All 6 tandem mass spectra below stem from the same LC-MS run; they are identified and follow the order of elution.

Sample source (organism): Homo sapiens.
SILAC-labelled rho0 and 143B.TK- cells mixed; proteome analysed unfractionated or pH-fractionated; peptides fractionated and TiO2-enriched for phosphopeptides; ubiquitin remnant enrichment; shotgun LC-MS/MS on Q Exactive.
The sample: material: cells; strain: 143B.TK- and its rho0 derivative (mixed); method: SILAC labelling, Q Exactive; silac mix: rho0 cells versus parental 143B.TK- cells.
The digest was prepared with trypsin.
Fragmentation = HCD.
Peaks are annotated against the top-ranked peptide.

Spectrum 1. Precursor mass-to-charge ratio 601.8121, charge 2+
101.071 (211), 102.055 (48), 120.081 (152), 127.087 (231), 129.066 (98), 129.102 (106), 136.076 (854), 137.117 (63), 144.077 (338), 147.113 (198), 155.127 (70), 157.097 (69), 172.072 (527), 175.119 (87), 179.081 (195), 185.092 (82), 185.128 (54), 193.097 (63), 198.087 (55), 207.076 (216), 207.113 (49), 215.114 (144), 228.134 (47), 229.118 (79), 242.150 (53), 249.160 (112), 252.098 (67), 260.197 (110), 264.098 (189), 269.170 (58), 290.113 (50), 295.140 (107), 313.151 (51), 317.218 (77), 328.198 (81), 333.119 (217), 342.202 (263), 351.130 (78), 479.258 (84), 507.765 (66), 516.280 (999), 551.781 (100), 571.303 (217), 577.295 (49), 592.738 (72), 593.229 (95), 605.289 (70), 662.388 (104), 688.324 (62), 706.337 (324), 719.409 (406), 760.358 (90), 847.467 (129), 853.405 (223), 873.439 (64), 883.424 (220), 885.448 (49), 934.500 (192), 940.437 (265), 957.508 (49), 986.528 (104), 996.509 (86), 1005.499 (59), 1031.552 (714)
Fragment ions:
  101.071 imm Q
  120.081 imm F
  129.102 y1-H2O
  144.077 a1
  147.113 y1
  172.072 b1
  252.098 b2-NH3
  260.197 y2
  295.140 int(PSQ-H2O)
  313.151 int(PSQ)
  317.218 y3
  507.765 y10-NH3^2
  516.280 y10^2
  662.388 y6
  719.409 y7
  847.467 y8
  934.500 y9
  1031.552 y10
Candidate sequences:
1) [Carbamyl]-QPSQGPTFGIK: 0.99
Molecular formula: C53H83N15O17; Backbone bonds with an ion: 8 of 10; Protein's organism: Homo sapiens

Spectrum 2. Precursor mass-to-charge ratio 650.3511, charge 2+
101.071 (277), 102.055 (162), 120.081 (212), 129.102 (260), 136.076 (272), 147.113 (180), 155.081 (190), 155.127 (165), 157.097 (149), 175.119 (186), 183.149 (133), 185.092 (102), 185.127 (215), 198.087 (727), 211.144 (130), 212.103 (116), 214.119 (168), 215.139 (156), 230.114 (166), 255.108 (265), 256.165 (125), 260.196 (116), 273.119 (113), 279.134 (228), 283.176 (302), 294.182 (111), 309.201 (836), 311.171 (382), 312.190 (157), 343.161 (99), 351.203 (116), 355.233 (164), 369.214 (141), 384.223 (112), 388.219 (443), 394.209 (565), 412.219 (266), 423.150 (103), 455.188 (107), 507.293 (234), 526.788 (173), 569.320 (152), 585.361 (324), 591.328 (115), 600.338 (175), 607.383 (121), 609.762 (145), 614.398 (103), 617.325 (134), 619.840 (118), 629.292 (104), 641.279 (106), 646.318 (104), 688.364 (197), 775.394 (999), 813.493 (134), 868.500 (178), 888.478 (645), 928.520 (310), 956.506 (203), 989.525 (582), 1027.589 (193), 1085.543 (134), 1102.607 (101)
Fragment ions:
  101.071 imm Q
  102.055 imm E
  129.102 y1-H2O
  147.113 y1
  198.087 b2
  283.176 a3
  294.182 int(PLT-H2O)
  311.171 b3
  312.190 int(PLT)
  343.161 int(ENV)
  384.223 a4
  394.209 b4-H2O
  412.219 b4
  507.293 b5-H2O
  591.328 y11-H2O^2
  600.338 y11^2
  617.325 y5
  688.364 y6
  775.394 y7
  888.478 y8
  989.525 y9
  1102.607 y10
Candidate sequences:
1) [Carbamyl]-GPLTISAQENVK: 0.99
Molecular formula: C55H94N16O20; Backbone bonds with an ion: 8 of 11; Protein's organism: Homo sapiens

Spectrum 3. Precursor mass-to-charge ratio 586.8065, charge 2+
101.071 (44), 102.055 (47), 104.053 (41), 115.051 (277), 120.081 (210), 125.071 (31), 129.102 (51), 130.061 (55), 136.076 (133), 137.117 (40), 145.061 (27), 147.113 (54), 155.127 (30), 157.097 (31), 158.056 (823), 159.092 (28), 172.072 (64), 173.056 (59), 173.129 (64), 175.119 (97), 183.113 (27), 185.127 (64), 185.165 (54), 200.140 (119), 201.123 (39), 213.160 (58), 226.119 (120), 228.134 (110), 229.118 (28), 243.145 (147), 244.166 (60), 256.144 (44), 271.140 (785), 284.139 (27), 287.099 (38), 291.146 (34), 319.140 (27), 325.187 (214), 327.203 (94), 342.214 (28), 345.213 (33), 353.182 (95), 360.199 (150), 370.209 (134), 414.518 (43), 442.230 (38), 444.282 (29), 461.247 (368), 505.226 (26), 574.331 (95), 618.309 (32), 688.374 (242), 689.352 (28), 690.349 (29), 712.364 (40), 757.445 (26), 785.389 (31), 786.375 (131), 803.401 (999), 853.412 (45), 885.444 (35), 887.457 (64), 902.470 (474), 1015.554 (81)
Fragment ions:
  101.071 imm Q
  130.061 a1
  158.056 b1
  175.119 y1
  185.165 int(LV-CO)
  200.140 int(NI-CO)
  213.160 int(LV)
  228.134 int(NI)
  243.145 a2
  271.140 b2
  342.214 a3
  353.182 b3-NH3
  360.199 y3
  370.209 b3
  442.230 int(LVDN)
  461.247 y4
  574.331 y5
  688.374 y6
  712.364 b6
  785.389 y7-H2O
  786.375 y7-NH3
  803.401 y7
  853.412 b8-NH3
  885.444 y8-NH3
  902.470 y8
  1015.554 y9
Candidate sequences:
1) [Carbamyl]-NLVDNITGQR: 0.99
Molecular formula: C47H81N17O18; Backbone bonds with an ion: 8 of 9; Protein's organism: Homo sapiens

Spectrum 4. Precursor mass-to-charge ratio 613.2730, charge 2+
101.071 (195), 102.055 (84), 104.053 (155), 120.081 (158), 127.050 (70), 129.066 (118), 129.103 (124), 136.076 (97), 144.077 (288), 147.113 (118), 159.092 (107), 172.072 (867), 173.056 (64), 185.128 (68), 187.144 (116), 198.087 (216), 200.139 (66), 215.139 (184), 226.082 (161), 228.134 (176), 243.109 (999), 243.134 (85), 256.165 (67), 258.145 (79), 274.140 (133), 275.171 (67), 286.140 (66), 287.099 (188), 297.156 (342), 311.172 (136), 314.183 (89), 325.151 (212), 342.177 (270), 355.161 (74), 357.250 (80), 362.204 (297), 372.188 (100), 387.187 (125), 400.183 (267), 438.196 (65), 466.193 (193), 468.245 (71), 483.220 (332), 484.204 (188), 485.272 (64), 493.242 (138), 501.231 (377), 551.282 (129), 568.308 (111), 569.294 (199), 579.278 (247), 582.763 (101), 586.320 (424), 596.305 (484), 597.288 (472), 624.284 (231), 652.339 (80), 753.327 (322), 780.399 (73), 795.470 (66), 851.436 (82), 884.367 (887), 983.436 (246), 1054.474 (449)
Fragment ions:
  101.071 imm Q
  102.055 imm E
  104.053 imm M
  129.103 y1-H2O
  144.077 a1
  147.113 y1
  172.072 b1
  226.082 b2-NH3
  243.109 b2
  258.145 y2-NH3
  275.171 y2
  314.183 a3
  325.151 b3-NH3
  342.177 b3
  362.204 y3
  483.220 y8-H2O^2
  493.242 y4
  624.284 y5
  753.327 y6
  884.367 y7
  983.436 y8
  1054.474 y9
Candidate sequences:
1) [Carbamyl]-QAVMEMMSQK: 0.99
Molecular formula: C48H84N14O17S3; Backbone bonds with an ion: 9 of 9; Protein's organism: Homo sapiens

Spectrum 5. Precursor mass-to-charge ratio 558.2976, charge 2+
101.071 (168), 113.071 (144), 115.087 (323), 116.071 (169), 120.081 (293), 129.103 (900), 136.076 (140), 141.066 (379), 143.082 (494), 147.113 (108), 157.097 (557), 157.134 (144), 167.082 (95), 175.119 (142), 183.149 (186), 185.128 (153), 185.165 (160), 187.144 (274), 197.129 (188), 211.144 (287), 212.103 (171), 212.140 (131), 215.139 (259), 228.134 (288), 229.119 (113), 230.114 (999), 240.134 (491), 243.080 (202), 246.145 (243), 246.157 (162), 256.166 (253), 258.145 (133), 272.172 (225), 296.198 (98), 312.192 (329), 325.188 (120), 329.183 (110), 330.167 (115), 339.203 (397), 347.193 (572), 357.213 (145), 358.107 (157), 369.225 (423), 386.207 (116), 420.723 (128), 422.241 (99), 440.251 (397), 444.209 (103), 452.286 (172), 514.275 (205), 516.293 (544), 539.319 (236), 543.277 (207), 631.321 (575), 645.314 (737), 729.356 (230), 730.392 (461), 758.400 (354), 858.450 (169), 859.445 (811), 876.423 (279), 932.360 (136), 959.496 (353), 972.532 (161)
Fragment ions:
  101.071 imm Q
  120.081 imm F
  129.103 a1
  157.097 b1
  175.119 y1
  240.134 b2-H2O
  258.145 b2
  272.172 y2
  329.183 int(TQV)
  369.225 y3
  386.207 b3
  420.723 y7-H2O^2
  444.209 int(TQVD)
  516.293 y4
  631.321 y5
  729.356 b6-H2O
  730.392 y6
  858.450 y7
  959.496 y8
Candidate sequences:
1) [Carbamyl]-ITQVDFPPR: 0.99
Molecular formula: C50H78N14O15; Backbone bonds with an ion: 8 of 8; Protein's organism: Homo sapiens

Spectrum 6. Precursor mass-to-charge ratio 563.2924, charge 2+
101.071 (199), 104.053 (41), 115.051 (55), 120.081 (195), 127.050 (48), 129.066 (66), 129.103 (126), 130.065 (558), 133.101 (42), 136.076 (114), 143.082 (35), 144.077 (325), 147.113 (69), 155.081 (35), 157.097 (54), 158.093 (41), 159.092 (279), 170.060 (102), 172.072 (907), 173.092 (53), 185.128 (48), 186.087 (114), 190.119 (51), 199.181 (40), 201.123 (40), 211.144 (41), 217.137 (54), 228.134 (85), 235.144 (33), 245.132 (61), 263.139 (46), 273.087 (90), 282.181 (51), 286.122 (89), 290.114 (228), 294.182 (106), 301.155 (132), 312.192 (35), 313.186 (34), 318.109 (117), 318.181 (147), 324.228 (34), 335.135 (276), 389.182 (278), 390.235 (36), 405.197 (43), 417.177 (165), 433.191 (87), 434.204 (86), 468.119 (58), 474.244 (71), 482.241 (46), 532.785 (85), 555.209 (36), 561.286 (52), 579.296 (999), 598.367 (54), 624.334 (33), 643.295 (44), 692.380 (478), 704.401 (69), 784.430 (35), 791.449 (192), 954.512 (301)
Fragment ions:
  101.071 imm Q
  104.053 imm M
  120.081 imm F
  129.103 y1-H2O
  136.076 imm Y
  144.077 a1
  147.113 y1
  155.081 int(PG)
  172.072 b1
  211.144 int(IP)
  235.144 int(YV-CO)
  263.139 int(YV)
  286.122 int(PGM)
  294.182 y2
  318.109 b2-NH3
  335.135 b2
  417.177 b3-NH3
  433.191 int(PGMF)
  434.204 b3
  482.241 y4
  579.296 y5
  692.380 y6
  791.449 y7
  954.512 y8
Candidate sequences:
1) [Carbamyl]-QYVIPGMFK: 0.99
Molecular formula: C53H80N12O13S; Backbone bonds with an ion: 7 of 8; Protein's organism: Homo sapiens